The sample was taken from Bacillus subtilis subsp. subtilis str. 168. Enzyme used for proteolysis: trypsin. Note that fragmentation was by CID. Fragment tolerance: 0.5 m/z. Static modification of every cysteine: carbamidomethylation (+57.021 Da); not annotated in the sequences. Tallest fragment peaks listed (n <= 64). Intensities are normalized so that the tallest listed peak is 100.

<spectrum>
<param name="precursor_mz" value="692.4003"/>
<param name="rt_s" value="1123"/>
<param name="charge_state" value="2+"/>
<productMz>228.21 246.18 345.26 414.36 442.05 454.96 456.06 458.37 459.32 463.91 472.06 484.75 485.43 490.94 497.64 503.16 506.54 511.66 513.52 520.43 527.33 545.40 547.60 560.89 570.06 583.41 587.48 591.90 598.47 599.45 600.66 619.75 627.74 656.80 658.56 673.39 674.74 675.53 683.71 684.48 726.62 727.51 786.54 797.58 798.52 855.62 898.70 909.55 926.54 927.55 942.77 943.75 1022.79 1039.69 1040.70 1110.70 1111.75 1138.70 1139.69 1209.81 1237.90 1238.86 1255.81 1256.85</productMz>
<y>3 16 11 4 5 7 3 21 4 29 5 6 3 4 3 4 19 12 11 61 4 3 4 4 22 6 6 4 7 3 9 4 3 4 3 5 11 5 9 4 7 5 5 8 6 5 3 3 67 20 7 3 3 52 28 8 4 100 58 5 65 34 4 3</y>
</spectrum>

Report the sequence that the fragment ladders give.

Precursor: m/z 692.4003; charge: 2+; neutral mass: 1382.786 Da.

y ladder as read from the C-terminus, with water plus a proton (19.018) as the base:
y2 246.18: +227.16 = a gap that may be A + R, or K/Q + V, or L/I + N (this step gives no order)
y3 345.26: +99.08 = V
y4 458.37: +113.11 = L/I
y5 587.48: +129.11 = E
y6 658.56: +71.08 = A
y7 786.54: +127.98 = K/Q
y8 942.77: +156.23 = R
Intact peptide (MH+) less the final y ion: 441.02 = a gap that this step does not resolve

Starting from a proton (1.007), the b series reads from the N-terminus:
b ion 598.47: +597.46 = a gap that this step does not resolve
b ion 726.62: +128.15 = K/Q
b ion 797.58: +70.96 = A
b ion 926.54: +128.96 = E
b ion 1039.69: +113.15 = L/I
b ion 1138.70: +99.01 = V
b ion 1237.90: +99.20 = V
Delta mass, final b ion to full peptide (MH+ minus water): 127.88 = K/Q

Partial sequence: [441.02]R(K/Q)AELVV(K/Q). L is written for L/I.

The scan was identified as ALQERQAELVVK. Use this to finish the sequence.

441.02 = ALQE (calculated 441.222)
Whole peptide: calculated 1382.788 Da, measured 1382.786.

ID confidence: 99%
Fragment annotation: {"y2": 246.18, "y3": 345.26, "y4": 458.37, "y5": 587.48, "y6": 658.56, "y7": 786.54, "y8": 942.77, "y8++": 472.06, "y10++": 600.66, "b5": 598.47, "b6": 726.62, "b7": 797.58, "b8": 926.54, "b8++": 463.91, "b9": 1039.69, "b9++": 520.43, "b10": 1138.70, "b10++": 570.06, "b11": 1237.90, "y2-H2O": 228.21, "b8-NH3": 909.55, "a4": 414.36, "a10": 1110.70, "a11": 1209.81, "p-H2O++": 683.71, "y4 isotope": 459.32, "b5 isotope": 599.45, "b8 isotope": 927.55, "y8 isotope": 943.75, "b9 isotope": 1040.70, "b10 isotope": 1139.69, "b11 isotope": 1238.86}